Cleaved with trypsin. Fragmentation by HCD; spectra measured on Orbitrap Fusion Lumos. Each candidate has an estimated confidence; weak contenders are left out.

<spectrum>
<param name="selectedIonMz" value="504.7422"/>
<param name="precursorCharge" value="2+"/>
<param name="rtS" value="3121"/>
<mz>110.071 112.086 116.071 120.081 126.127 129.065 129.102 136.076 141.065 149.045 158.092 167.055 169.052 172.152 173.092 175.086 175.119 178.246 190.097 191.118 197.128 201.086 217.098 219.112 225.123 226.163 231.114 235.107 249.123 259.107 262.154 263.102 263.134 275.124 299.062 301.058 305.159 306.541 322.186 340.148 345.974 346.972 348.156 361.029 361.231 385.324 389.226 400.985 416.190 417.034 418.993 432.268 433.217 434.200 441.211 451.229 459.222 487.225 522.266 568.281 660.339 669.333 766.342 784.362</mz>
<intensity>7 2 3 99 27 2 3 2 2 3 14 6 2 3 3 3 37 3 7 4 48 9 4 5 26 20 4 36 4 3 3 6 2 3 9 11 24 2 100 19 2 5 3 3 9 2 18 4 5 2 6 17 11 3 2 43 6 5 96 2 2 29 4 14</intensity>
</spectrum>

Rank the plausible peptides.
(-17.03)-QLDFAEFR (confidence 99%)

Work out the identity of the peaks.
112.09: imm. R-NH3; 120.08: imm. F; 158.09: y1-NH3; 173.09: int(AE-CO); 175.12: y1; 191.12: int(FA-CO); 197.13: a2; 201.09: int(AE); 219.11: int(FA); 225.12: b2; 235.11: int(DF-CO); 263.10: int(DF); 305.16: y2-NH3; 322.19: y2; 340.15: b3; 348.16: int(FAE); 433.22: y3-H2O; 434.20: y3-NH3; 451.23: y3; 522.27: y4; 669.33: y5; 784.36: y6

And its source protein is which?
Serine hydroxymethyltransferase (glyA, A0AA45L4K9), residues 182 to 189.

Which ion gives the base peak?
The peak at m/z 322.186 comes from y2, that is, the last 2 residues (FR), charge 1+.